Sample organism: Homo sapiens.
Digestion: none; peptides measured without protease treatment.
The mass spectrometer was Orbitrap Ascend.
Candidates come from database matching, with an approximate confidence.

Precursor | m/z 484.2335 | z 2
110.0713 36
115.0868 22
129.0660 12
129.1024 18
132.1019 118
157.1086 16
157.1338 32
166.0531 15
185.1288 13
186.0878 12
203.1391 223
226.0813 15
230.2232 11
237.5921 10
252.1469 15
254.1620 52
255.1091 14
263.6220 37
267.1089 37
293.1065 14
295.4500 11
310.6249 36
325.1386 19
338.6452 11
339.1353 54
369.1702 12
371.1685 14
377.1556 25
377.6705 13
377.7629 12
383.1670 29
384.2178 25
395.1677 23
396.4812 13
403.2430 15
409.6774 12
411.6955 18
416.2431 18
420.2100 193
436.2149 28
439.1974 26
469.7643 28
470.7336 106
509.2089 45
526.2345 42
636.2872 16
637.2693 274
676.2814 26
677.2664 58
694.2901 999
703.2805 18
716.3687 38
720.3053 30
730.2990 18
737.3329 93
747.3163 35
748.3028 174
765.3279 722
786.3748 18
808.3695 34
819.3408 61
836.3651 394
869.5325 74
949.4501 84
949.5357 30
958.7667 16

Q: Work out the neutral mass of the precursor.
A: Subtract 1.00728 from the m/z and multiply the result by 2: 966.452 Da.

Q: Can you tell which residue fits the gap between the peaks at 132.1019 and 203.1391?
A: The gap comes to 71.0372. The residue that fits is alanine (A), residue mass 71.0371.

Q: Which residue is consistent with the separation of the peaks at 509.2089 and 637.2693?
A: Between the peaks lies a gap of 128.0604, matching glutamine (Q), for which the residue mass is 128.0586.

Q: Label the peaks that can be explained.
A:
m/z 110.0713: immonium H
m/z 129.0660: internal GA
m/z 132.1019: y1
m/z 185.1288: y2-H2O
m/z 186.0878: internal QG
m/z 203.1391: y2
m/z 255.1091: b4++
m/z 267.1089: b2
m/z 310.6249: b5-NH3++
m/z 338.6452: b6-H2O++
m/z 339.1353: b6-NH3++
m/z 371.1685: internal QNQ
m/z 377.1556: b3-H2O
m/z 383.1670: b7++
m/z 395.1677: b3
m/z 409.6774: b8-H2O++
m/z 509.2089: b4
m/z 637.2693: b5
m/z 676.2814: b6-H2O
m/z 677.2664: b6-NH3
m/z 694.2901: b6
m/z 737.3329: a7
m/z 747.3163: b7-H2O
m/z 748.3028: b7-NH3
m/z 765.3279: b7
m/z 808.3695: a8
m/z 819.3408: b8-NH3
m/z 836.3651: b8

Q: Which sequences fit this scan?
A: HEQNQGAAL
Certainty: 99%

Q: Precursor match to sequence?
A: Theory gives m/z 484.2332; the error is then +0.6 ppm.

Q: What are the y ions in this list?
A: y1 and y2.

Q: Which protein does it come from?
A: HLA class II histocompatibility antigen, DM alpha chain (HLA-DMA, P28067), residues 3 to 11.